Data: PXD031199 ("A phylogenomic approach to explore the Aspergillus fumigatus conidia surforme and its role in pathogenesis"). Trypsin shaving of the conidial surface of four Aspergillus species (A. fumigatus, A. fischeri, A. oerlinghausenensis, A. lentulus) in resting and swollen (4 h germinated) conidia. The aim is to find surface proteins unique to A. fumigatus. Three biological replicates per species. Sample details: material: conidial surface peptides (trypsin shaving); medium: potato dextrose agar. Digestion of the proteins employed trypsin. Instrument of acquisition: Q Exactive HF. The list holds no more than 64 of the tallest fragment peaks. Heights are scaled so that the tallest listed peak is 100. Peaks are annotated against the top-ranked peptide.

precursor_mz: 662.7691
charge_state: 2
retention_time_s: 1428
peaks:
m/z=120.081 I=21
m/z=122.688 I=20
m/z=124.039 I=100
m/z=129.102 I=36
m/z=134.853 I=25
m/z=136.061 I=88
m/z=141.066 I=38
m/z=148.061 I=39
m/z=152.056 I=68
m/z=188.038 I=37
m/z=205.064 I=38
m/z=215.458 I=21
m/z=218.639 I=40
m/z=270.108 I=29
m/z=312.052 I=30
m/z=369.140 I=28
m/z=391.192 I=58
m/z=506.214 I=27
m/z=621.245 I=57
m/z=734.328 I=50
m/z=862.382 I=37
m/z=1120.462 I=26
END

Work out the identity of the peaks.
391.192 [y3 +SER], 506.214 [y4 +D], 621.245 [y5 +D], 734.328 [y6 +L], 862.382 [y7 +Q], 1120.462 [y9 +EE], 205.064 [b2 +GM[Oxidation]], 141.066 [b2-CH4SO], 270.108 [b3-CH4SO]

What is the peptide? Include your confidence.
GM[Oxidation]EEQLDDSER
ID confidence: secure, 99%
Not ruled out: none in contention

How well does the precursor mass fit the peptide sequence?
m/z calculated: 662.7697. Resulting error: -0.9 ppm.

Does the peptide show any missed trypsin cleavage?
Count: 0.